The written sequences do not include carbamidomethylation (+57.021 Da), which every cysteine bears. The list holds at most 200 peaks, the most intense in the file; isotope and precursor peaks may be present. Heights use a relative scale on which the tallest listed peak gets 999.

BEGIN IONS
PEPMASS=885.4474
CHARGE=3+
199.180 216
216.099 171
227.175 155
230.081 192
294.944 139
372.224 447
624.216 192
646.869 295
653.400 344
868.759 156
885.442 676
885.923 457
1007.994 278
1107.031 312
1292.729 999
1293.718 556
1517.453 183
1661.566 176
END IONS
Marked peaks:
ion	m/z
a2	199.180
int TN	216.099
b2	227.175
y4	372.224
y13²⁺	646.869
y7	653.400
y22²⁺	1107.031
y13	1292.729
Potential peptides: {"IITNAQGSCGCTVPTSPKEPIAPGAK": "about even, 60%"}
Neutral mass: 2653.320 Da

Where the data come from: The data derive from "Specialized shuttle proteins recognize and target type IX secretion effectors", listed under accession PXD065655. Sample organism: Flavobacterium johnsoniae. Sample details: strain: CJ1827 (streptomycin-resistant derivative of ATCC 17061); material: cell lysate; medium: Casitone Yeast Extract (CYE); extract: anti-GFP co-immunoprecipitation after DSSO cross-linking. enzyme=trypsin. The peptides were measured on Q Exactive Plus. Charge deconvolution was applied to those fragments whose charge was readable.